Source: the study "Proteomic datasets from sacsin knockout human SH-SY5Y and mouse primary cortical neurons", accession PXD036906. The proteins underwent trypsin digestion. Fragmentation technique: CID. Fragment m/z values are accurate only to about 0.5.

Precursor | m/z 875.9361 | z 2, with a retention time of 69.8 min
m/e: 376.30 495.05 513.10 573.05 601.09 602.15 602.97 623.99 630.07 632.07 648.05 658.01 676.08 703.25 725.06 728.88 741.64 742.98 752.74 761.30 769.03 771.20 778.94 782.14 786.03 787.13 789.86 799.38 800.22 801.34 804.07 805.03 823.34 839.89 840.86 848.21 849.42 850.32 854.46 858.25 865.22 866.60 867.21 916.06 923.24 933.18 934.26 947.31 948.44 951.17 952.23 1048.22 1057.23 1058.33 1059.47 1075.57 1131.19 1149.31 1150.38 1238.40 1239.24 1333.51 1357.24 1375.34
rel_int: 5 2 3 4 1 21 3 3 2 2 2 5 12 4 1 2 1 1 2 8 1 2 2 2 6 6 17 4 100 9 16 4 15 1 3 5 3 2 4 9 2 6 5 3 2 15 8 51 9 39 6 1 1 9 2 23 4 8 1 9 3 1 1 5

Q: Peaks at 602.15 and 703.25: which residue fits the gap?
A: A difference of 101.10 is observed; it matches threonine (T), residue mass 101.05.

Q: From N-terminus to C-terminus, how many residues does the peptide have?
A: 13 amino acid residues.

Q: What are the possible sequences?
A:
* GDGPWYQFPTPEK[TMT6plex]	firm

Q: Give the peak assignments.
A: b5 (513.10), y3 (602.15), y3 13C (602.97), a6 (648.05), b6-H2O (658.01), b6 (676.08), y4 (703.25), y10^2 (761.30), b7-H2O (786.03), b7-NH3 (787.13), y11^2 (789.86), y5 (800.22), y5 13C (801.34), b7 (804.07), b7 13C (805.03), a8 (923.24), b8-H2O (933.18), b8-H2O 13C (934.26), y6 (947.31), y6 13C (948.44), b8 (951.17), b8 13C (952.23), b9 (1048.22), y7-NH3 (1058.33), y7-NH3 13C (1059.47), y7 (1075.57), b10-H2O (1131.19), b10 (1149.31), b10 13C (1150.38), y8 (1238.40), y8 13C (1239.24), b12 (1375.34)

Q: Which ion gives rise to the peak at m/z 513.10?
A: The ion at m/z 513.10 is b5, corresponding to the first 5 residues (GDGPW), charge 1+.

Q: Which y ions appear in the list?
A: y3, y4, y5, y6, y7, y8, y10 and y11.

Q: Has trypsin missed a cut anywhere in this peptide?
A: The peptide contains none.